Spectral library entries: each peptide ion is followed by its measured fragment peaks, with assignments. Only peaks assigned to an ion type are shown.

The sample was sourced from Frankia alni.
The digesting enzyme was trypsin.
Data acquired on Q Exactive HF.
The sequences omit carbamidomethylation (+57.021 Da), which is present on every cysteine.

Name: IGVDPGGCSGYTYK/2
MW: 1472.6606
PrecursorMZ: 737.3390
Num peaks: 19
129.102 27 y1-H2O
130.086 4 y1-NH3
136.076 4 Y immonium
147.113 15 y1
157.098 3 GV internal
171.113 27 b2
215.103 4 VD internal
270.109 3 DPG internal
270.182 13 b3
272.124 17 GVD internal
385.207 40 b4
545.236 74 y10++
602.752 12 y11++
631.308 4 y5
718.341 5 y6
935.405 3 y8
1071.474 4 y10-H2O
1089.466 100 y10
1204.500 20 y11
Chance of being right: 0.99

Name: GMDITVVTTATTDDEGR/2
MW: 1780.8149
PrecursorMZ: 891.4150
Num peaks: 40
161.074 2 a2
173.129 2 TV-CO internal
175.119 7 y1
183.112 2 TV-H2O internal
187.145 2 IT-CO internal
189.069 7 b2
201.123 16 TV internal
215.139 2 IT internal
229.119 2 DI internal
232.139 8 y2
247.074 3 MD internal
304.096 35 b3
312.155 7 DIT-H2O internal
330.166 3 DIT internal
361.182 19 y3
389.184 12 a4
417.180 5 b4
429.233 2 DITV internal
458.204 2 y4-H2O
476.212 11 y4
500.214 6 b5-H2O
518.225 12 b5
589.299 3 a6
591.236 3 y5
599.286 13 b6-H2O
617.291 8 b6
692.283 9 y6
698.350 6 b7-H2O
716.367 2 b7
793.330 29 y7
864.368 30 y8
965.417 36 y9
1048.456 8 y10-H2O
1049.442 2 y10-NH3
1066.465 92 y10
1147.519 7 y11-H2O
1165.532 100 y11
1264.601 34 y12
1347.632 3 y13-H2O
1365.650 42 y13
Chance of being right: 0.99

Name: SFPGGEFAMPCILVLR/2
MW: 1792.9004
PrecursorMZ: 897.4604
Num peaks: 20
175.119 19 y1
207.113 16 a2
212.102 17 PGG internal
244.093 4 GGE internal
288.202 8 y2
341.145 40 PGGE internal
359.169 3 FPGG internal
488.214 14 PGGEF internal
500.353 3 y4
559.252 17 PGGEFA internal
780.411 38 y14++
870.523 100 y7
1001.565 43 y8
1072.600 42 y9
1219.669 36 y10
1348.693 7 y11
1405.732 7 y12
1462.766 14 y13
1559.792 4 y14
1560.807 6 y14 iso1
Chance of being right: 0.99

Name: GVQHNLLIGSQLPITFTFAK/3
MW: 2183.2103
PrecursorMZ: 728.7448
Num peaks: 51
171.113 3 IG internal
183.149 17 LP-CO internal
197.129 3 IT-H2O internal
198.087 2 SQ-H2O internal
199.181 4 LL-CO internal
201.124 3 y2-NH3
211.144 9 LP internal
215.139 4 IT internal
216.098 8 SQ internal
218.150 4 y2
227.175 3 LL internal
240.135 3 IGS-H2O internal
242.149 3 QL internal
249.124 3 TF internal
255.109 7 GSQ-H2O internal
258.145 2 IGS internal
273.119 8 GSQ internal
294.181 4 PIT-H2O internal
312.191 7 PIT internal
365.220 5 y3
381.717 3 b7++
386.203 4 IGSQ internal
438.259 4 b8++
453.755 3 y8-H2O++
459.262 3 PITF internal
462.763 21 y8++
466.264 9 y4
501.282 3 b10-H2O++
519.306 3 y9++
536.256 5 b5
560.313 6 PITFT internal
565.310 4 b11-H2O++
574.310 3 b11++
613.336 9 y5
630.858 3 b12++
649.341 17 b6
707.377 4 PITFTF internal
714.382 26 y6
745.398 4 b7-NH3
762.426 42 b7
827.470 9 y7
875.509 31 b8
924.520 100 y8
932.533 8 b9
1001.546 5 b10-H2O
1019.569 6 b10
1037.604 16 y9
1129.618 6 b11-H2O
1147.623 14 b11
1260.706 6 b12
1309.719 5 y12
Chance of being right: 0.99

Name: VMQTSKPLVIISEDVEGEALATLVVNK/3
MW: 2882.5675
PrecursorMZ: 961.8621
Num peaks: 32
203.122 11 a2
258.108 10 GEA internal
261.156 71 y2
286.139 11 VEG internal
310.211 10 PLV internal
332.109 38 SED internal
342.215 8 y3-H2O
359.176 7 b3
360.224 81 y3
431.178 11 SEDV internal
445.191 32 ISED internal
459.293 60 y4
460.224 8 b4
549.325 11 b10++
572.375 21 y5
605.864 8 b11++
673.427 48 y6
744.467 71 y7
771.410 23 b14++
857.558 35 y8
867.481 9 b8-H2O
885.468 25 b16++
928.596 46 y9
984.565 67 b9
1057.618 20 y10
1097.645 100 b10
1114.653 95 y11
1210.735 38 b11
1243.689 72 y12
1342.734 9 y13
1457.796 9 y14
1541.805 34 b14
Chance of being right: 0.99